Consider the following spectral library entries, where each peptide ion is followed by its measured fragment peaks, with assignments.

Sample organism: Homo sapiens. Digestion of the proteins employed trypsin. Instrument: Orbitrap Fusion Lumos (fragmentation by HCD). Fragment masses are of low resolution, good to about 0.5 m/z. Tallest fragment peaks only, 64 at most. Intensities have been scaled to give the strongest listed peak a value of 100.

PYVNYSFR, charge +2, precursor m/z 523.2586
120.19:8 = F immonium|129.17:3|133.10:6|136.16:16 = Y immonium|158.10:3 = y1-NH3|
160.08:2|161.06:4|175.15:11 = y1|178.12:5|179.11:3|
187.14:4|207.18:3|210.07:4|211.08:2|214.19:3|
233.13:94 = a2|234.10:17|235.13:9|261.12:54 = b2|262.12:10|
263.14:4|278.16:3|305.19:4 = y2-NH3|313.06:3|316.17:2|
322.18:3 = y2|360.21:9 = b3|361.19:4|375.23:2|377.16:4|
380.15:2|392.22:4 = y3-NH3|409.24:10 = y3|410.20:3 = y3 iso1|474.32:4 = b4|
475.40:2|513.85:3|515.04:3|555.25:2 = y4-NH3|562.28:4|
562.90:3|572.27:15 = y4|573.25:6 = y4 iso1|669.29:7 = y5-NH3|670.26:3 = y5-NH3 iso1|
686.33:57 = y5|687.30:22 = y5 iso1|688.35:6|697.30:6|698.29:2|
767.37:2 = y6-H2O|768.39:4 = y6-NH3|769.34:2 = y6-NH3 iso1|785.36:100 = y6|786.32:52 = y6 iso1|
787.32:14|788.25:2|796.31:4|797.32:2|931.37:3|
932.39:2|948.41:66 = y7|949.35:40 = y7 iso1|950.34:15
Confidence: 0.99